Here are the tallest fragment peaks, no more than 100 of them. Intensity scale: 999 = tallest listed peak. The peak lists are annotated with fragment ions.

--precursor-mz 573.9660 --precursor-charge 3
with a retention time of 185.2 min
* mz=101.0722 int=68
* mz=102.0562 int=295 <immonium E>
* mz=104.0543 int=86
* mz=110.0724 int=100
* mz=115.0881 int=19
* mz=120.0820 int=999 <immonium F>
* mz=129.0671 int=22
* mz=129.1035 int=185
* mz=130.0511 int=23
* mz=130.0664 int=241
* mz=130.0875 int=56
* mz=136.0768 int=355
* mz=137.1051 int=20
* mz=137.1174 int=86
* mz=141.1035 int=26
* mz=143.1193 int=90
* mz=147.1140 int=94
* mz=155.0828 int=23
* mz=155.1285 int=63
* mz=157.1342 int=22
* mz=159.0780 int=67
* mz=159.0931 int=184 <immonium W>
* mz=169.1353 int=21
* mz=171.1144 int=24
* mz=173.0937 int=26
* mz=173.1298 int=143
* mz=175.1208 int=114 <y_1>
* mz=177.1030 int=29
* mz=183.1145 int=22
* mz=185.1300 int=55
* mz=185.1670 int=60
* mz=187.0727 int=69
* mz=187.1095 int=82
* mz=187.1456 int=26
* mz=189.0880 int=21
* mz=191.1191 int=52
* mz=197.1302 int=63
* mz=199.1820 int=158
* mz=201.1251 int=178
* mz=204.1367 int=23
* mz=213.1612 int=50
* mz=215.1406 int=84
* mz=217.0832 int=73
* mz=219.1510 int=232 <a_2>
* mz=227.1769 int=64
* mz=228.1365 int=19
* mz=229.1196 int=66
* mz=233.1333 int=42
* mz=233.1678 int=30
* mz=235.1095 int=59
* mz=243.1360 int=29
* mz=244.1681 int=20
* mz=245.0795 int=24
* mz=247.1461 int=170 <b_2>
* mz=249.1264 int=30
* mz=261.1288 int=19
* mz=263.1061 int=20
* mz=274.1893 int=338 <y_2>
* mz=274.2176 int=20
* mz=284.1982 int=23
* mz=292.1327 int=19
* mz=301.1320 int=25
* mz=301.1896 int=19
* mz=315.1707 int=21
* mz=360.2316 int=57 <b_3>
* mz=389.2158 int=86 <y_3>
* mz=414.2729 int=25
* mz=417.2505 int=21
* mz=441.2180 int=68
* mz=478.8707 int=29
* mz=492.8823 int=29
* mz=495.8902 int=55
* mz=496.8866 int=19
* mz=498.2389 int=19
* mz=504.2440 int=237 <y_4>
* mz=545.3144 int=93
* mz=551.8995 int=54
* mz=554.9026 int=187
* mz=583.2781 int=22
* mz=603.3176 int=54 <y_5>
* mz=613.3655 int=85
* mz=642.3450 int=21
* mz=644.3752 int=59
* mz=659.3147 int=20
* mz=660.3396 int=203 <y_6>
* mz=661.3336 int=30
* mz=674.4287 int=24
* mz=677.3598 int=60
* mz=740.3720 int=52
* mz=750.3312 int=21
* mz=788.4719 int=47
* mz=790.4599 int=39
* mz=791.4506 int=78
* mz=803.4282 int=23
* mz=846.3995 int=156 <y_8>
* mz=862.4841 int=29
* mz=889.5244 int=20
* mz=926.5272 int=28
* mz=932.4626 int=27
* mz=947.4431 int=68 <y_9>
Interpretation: FVLINWTGEGVN(+0.98)DVR (very strong)
Molecular formula: C78H118N20O24
Calculated mass: 1718.8628 Da
Precursor mass error: +7.8 ppm
Protein: Drebrin-like protein (DBNL, Q9UJU6)
Location: 79-93
Observed mass: 1718.876 Da
Order not shown by the fragments: F1-V2, I4-W6, G8-E9

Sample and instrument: In terms of species, the sample is from Homo sapiens. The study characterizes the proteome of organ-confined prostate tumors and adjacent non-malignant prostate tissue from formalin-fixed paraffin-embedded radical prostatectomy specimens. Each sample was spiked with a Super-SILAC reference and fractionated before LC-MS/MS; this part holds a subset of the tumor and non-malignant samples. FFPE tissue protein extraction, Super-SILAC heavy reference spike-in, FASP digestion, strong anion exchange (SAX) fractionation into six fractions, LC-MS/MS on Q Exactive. Sample details: material: prostate tissue (FFPE radical prostatectomy); extract: whole cell protein extract, SAX fractionated; method: Super-SILAC spike-in reference, Q Exactive. Digestion protease: trypsin. Fragmented using HCD.